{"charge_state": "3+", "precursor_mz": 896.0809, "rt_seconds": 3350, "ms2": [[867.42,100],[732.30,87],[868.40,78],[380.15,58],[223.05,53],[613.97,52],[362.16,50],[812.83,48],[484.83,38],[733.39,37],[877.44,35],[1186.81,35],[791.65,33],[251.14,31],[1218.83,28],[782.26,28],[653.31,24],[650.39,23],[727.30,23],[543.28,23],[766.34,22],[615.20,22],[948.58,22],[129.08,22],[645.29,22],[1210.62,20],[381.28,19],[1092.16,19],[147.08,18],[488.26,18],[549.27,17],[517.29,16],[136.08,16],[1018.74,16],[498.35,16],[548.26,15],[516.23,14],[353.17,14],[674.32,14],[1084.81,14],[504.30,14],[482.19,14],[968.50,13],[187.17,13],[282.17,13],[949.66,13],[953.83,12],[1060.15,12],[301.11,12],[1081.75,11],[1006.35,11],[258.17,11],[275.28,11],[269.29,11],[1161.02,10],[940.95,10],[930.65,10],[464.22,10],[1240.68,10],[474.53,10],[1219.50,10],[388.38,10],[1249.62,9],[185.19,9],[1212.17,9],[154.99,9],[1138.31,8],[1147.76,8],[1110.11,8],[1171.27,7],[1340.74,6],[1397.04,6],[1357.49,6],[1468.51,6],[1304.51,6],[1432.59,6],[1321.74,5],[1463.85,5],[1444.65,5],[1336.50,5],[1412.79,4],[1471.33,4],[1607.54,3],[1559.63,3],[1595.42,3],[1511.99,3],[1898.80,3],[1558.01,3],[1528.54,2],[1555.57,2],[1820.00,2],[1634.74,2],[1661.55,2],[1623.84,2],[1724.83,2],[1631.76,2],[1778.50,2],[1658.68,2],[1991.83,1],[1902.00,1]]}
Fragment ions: y22^3 at 867.42, a2 at 223.05, y21^3 at 812.83, y7 at 877.44, b2 at 251.14, y21^2 at 1218.83, y5 at 650.39, y8 at 948.58, y1-18 or y2-18^2 at 129.08, y10 at 1210.62, y18^2 at 1092.16, y1 at 147.08, y4-18 at 517.29, imm(Y) at 136.08, y17^2 at 1018.74, b12^2 at 674.32, b5 at 504.30, y8 iso1 at 949.66, y2-17 at 258.17, y2 at 275.28, y20-18^2 at 1161.02, y16-18^2 at 940.95, y8-18 at 930.65, y3 at 388.38, y11-18 at 1321.74, b14 at 1607.54, y16 at 1898.80
Ranked matches:
  SYPGVM[Oxidation]HSTNQEEMMAVKDFLQK, 99%
Formula: C115H180N30O38S3
Precursor mass error: -1.1 ppm
Bonds covered: 14 of 22
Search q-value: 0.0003
Order not fixed by the main ion series: P3-V5, S8-E12, V17-K18, D19-F20

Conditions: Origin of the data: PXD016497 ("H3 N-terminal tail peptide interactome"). Species sampled: Xenopus laevis. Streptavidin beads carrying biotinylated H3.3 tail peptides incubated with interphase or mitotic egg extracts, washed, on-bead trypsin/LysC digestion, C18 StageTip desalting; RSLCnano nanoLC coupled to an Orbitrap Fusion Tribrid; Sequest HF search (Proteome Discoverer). Sample details: material: egg extract; extract: biotinylated H3.3 N-terminal tail peptide pull-down, streptavidin beads. The enzyme used for digestion was trypsin. Acquired with HCD fragmentation. Low-resolution MS/MS; allow 0.5 m/z on fragment masses.